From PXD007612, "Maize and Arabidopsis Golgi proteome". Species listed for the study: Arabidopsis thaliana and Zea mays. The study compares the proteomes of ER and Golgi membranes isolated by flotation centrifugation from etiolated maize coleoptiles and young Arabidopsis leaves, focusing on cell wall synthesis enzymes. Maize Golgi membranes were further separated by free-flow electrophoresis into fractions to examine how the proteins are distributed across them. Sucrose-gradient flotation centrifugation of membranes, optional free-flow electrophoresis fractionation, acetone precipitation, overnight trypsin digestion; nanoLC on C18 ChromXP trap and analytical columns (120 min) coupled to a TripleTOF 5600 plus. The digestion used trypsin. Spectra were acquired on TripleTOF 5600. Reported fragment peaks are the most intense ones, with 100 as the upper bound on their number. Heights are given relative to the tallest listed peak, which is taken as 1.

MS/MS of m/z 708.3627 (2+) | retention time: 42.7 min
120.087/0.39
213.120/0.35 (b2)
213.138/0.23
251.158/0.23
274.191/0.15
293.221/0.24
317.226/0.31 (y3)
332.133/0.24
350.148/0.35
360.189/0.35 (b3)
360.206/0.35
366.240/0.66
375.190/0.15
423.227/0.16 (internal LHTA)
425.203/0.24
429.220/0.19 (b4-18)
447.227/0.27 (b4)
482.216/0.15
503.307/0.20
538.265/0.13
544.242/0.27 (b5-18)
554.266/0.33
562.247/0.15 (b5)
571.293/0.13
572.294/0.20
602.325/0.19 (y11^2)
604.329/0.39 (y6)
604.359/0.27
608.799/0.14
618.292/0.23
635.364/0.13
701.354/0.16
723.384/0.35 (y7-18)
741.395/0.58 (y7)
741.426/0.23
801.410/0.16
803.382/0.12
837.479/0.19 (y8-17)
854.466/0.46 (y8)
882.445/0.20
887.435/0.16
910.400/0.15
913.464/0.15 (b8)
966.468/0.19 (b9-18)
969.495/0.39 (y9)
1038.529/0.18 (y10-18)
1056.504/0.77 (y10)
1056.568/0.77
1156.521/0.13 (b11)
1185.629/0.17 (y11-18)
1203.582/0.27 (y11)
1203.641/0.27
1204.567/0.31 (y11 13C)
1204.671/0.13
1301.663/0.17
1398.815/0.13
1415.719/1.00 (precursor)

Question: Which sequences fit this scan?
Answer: [Acetyl]-AVFSDLHTADGLK
ID confidence: high
Lower-ranked matches: nothing close

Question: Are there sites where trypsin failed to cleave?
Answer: Missed sites: 0.

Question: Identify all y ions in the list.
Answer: y3, y6, y7, y8, y9, y10 and y11.

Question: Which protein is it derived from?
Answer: Elongation factor 1-beta (Os07g0662500, A0A8J8XVD7, Zea mays), residues 2 to 14 (not unique: other genes encoding it, 3).